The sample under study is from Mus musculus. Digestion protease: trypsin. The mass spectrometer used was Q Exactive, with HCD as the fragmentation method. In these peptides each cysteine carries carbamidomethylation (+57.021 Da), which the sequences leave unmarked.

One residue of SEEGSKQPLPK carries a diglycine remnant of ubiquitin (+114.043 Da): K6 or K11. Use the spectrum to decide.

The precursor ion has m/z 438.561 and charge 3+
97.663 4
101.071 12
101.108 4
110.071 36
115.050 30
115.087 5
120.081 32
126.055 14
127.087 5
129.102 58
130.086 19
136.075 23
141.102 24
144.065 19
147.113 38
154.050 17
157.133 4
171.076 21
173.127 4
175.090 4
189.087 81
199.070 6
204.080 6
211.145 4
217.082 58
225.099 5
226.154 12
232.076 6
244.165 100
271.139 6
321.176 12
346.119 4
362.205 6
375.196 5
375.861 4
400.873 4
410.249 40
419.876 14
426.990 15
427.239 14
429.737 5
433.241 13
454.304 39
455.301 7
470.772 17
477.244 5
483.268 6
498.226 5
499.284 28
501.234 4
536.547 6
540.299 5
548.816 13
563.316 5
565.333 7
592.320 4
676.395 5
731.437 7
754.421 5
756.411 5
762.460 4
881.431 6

Fits K6, not K11: y1 at 147.113, y2 at 244.165 and y4 at 454.304. It is on K6, making the peptide SEEGSK(+114.04)QPLPK.

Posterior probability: 0.99
What each peak is:
147.113  y1
244.165  y2
454.304  y4
217.082  b2
129.102  y1-H2O
130.086  y1-NH3
226.154  y2-H2O
565.333  y5-NH3
540.299  y9-H2O²⁺
199.070  b2-H2O
189.087  a2
101.071  immonium Q
101.108  immonium K